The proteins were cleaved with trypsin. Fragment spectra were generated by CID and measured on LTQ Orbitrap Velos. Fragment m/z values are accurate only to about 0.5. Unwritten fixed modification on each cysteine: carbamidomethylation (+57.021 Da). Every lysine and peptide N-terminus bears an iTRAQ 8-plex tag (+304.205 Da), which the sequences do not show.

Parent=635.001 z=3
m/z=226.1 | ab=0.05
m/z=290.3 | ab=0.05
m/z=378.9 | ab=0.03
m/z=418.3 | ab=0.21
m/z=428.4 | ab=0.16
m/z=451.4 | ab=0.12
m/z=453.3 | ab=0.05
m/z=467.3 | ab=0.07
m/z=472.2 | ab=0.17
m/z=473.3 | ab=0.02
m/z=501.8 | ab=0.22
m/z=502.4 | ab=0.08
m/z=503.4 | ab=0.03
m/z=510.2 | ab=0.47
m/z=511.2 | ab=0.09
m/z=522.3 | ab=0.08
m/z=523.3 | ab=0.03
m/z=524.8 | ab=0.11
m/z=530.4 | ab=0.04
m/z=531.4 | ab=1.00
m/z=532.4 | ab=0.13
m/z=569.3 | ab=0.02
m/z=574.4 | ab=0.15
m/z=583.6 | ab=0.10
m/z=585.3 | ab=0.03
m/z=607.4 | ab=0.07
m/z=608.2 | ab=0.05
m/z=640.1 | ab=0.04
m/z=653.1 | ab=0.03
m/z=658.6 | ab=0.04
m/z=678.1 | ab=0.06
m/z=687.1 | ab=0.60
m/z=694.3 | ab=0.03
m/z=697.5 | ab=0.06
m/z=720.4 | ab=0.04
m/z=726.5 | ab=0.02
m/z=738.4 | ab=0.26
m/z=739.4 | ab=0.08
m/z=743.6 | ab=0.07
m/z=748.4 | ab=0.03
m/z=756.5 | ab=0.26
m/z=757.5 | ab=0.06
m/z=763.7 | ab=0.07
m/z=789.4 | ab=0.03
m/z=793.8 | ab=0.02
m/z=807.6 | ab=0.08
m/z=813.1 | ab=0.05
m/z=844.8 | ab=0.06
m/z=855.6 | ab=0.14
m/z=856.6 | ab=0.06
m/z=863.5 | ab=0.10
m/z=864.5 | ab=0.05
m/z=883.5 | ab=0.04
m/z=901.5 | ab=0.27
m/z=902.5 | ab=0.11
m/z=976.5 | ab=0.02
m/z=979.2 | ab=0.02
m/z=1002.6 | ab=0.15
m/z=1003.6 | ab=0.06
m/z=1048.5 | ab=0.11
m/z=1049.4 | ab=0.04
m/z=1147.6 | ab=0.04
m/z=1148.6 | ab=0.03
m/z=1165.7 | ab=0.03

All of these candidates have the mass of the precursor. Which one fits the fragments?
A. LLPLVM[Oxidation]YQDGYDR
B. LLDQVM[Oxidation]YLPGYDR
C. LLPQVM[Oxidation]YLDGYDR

C: LLPQVM[Oxidation]YLDGYDR.

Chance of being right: 99%
Peak identities: {"y2+": 290.3, "y3+": 453.3, "y4+": 510.2, "y6+": 738.4, "y7+": 901.5, "y7++": 451.4, "y8+": 1048.5, "y8++": 524.8, "y11++": 687.1, "y12++": 743.6, "b1+": 418.3, "b2+": 531.4, "b4+": 756.5, "b5+": 855.6, "b5++": 428.4, "b6+": 1002.6, "b6++": 501.8, "b7+": 1165.7, "b7++": 583.6, "b8++": 640.1, "b9++": 697.5, "b11++": 807.6, "y5-H2O+": 607.4, "y6-H2O+": 720.4, "y9++ or b7-H2O++": 574.4, "y4+ iso1": 511.2, "b2+ iso1": 532.4, "y6+ iso1": 739.4, "b4+ iso1": 757.5, "b5+ iso1": 856.6, "y7+ iso1": 902.5, "b6+ iso1": 1003.6, "y8+ iso1": 1049.4}